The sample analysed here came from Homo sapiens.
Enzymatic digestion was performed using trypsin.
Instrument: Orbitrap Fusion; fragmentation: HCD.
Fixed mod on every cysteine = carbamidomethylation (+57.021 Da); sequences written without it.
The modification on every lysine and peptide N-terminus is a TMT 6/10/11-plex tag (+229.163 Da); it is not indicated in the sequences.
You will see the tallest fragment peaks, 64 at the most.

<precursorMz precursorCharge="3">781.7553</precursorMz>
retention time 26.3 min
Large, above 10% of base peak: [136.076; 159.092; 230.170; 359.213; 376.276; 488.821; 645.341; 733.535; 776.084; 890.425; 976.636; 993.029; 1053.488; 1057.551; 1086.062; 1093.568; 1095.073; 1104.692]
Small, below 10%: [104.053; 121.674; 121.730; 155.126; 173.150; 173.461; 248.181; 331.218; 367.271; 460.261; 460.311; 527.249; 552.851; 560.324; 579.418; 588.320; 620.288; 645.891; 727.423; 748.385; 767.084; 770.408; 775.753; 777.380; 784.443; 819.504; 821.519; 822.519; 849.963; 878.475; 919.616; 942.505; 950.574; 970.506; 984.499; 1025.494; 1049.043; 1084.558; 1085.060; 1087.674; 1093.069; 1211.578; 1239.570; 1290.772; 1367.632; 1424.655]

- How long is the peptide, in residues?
  The peptide has 13 residues.

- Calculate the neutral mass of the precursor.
  2342.244 Da, obtained as 3 × (m/z − 1.00728).

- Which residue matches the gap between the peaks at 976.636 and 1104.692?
  The residue matching the gap of 128.056 is glutamine (Q), residue mass 128.059.

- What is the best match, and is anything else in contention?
  ETQGMNYWQGWKK
Certainty: 99%

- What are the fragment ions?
  230.170 -> tag ion | 776.084 -> p-17^3 | 976.636 -> y4 | 890.425 -> b6 | 1053.488 -> b7 | 159.092 -> immonium W | 376.276 -> y1 | 359.213 -> b1 | 488.821 -> y4^2 | 993.029 -> y12^2 | 645.341 -> b4 | 1104.692 -> y5 | 136.076 -> immonium Y | 733.535 -> y2 | 588.320 -> b3 | 552.851 -> y5^2 | 878.475 -> y10^2 | 984.499 -> b12^2 | 645.891 -> y6^2 | 775.753 -> p-18^3 | 460.261 -> b2 | 1239.570 -> b8 | 919.616 -> y3 | 727.423 -> y7^2 | 1290.772 -> y6 | 331.218 -> a1 | 1025.494 -> a7 | 942.505 -> y11^2 | 460.311 -> y3^2 | 1087.674 -> y5-17 | 784.443 -> y8^2 | 1367.632 -> b9 | 1424.655 -> b10 | 560.324 -> a3 | 1211.578 -> a8 | 367.271 -> y2^2 | 849.963 -> y9^2 | 104.053 -> immonium M